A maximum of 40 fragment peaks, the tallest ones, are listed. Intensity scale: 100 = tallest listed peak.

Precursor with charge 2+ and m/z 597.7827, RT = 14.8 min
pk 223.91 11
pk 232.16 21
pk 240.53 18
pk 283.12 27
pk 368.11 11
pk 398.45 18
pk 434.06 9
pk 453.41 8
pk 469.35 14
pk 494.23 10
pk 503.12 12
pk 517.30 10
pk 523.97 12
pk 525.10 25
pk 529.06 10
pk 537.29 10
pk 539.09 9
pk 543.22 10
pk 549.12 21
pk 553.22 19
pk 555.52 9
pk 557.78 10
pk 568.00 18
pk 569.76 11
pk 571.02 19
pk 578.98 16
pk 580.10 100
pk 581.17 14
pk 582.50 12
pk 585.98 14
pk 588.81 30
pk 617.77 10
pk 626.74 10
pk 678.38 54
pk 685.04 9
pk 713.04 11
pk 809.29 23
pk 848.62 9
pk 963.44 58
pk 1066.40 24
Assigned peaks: 232.16 (y2 +GR), 678.38 (y6), 809.29 (y7 +M), 1066.40 (y9 +QE), 517.30 (b4), 963.44 (b8), 368.11 (b3-H2O), 588.81 (p-H2O++)
Possible peptides:
* KQEMPAYDGR, 0.99
Chemical formula: C50H79N15O17S | Calculated mass: 1193.5499 Da | Precursor mass error: +0.8 ppm | Bond coverage: 4 of 9 | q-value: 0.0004 | From protein: Aldehyde ferredoxin oxidoreductase (CPZ25_002030, A0A4P9C438) | Residues: 422-431 | Protein's organism: Eubacterium maltosivorans | Observed mass: 1193.551 Da

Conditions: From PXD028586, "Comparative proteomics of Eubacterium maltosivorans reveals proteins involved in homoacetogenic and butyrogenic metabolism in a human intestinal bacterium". The sample analysed here came from Eubacterium maltosivorans. Cells harvested at late exponential phase; in-stage-tip preparation with DTT reduction, acrylamide alkylation, on-tip trypsin digestion on C18 membranes; nanoLC-MS/MS on an LTQ-Orbitrap XL. Sample details: material: cells; time: late exponential phase. The protease used was trypsin. Fragmentation type: CID. Low-resolution MS/MS; allow 0.5 m/z on fragment masses.